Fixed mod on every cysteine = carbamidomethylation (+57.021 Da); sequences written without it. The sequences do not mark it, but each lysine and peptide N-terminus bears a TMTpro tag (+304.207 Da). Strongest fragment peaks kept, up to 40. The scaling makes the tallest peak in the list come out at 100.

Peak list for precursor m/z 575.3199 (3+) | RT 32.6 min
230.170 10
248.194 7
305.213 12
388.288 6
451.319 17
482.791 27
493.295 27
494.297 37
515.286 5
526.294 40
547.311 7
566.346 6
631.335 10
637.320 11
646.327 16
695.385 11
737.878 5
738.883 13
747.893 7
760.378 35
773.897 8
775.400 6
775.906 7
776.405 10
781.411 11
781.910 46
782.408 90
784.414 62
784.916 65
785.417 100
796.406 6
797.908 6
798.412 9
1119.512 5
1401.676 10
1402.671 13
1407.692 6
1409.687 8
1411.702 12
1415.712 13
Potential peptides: {"S[-18.0106]QEELREDK": "medium", "SQE[-18.0106]ELREDK": "very low"}
Too few site-determining ions to place the modification firmly.
Species: Homo sapiens; Measured neutral mass: 1722.938 Da
Annotated peaks (first sequence):
b4: 760.378
y5 2+: 482.791
y1: 451.319
whole tag: 305.213
b8 2+: 637.320
y3: 695.385
b3: 631.335
y6 2+: 547.311
y2: 566.346
b6 2+: 515.286

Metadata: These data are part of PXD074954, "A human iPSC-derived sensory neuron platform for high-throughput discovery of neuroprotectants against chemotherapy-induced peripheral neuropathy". Material from Homo sapiens was analysed. Conditions of this sample: run type: fraction series; extract: Fe-NTA phosphopeptide enrichment; fraction: 7. Proteolytic enzyme: trypsin. Instrument: Orbitrap Ascend, HCD.